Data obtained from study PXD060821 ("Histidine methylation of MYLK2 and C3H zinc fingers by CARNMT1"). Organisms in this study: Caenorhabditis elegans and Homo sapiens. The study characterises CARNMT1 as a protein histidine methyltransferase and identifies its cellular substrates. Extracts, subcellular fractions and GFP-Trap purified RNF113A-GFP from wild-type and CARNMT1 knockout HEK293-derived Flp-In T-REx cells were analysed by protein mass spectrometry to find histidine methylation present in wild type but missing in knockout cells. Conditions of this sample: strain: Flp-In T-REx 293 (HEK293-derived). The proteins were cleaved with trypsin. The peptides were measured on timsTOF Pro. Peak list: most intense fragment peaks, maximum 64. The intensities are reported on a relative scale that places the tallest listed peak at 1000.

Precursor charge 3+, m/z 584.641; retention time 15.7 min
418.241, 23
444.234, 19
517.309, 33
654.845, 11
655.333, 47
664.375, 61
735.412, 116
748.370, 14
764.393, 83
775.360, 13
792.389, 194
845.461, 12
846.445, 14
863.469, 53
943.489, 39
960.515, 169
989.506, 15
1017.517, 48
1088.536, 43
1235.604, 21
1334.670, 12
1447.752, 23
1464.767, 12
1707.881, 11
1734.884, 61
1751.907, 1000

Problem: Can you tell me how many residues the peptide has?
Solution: 15 amino acid residues.

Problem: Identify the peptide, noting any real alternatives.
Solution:
1. TWRPNHPQAFVGSVR (prob. 0.99)

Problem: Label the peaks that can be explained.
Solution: {"418.241": "y4", "444.234": "b3", "517.309": "y5", "654.845": "y12++", "655.333": "b5", "664.375": "y6", "735.412": "y7", "764.393": "a6", "775.360": "b6-NH3", "792.389": "b6", "845.461": "y8-H2O", "846.445": "y8-NH3", "863.469": "y8", "943.489": "y9-NH3", "960.515": "y9", "1088.536": "b9", "1235.604": "b10", "1334.670": "b11", "1447.752": "y13-NH3", "1464.767": "y13", "1751.907": "parent"}

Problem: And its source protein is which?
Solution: Thyroid transcription factor 1-associated protein 26 (CCDC59, Q9P031, Homo sapiens), residues 36 to 50.

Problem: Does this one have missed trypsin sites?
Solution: None.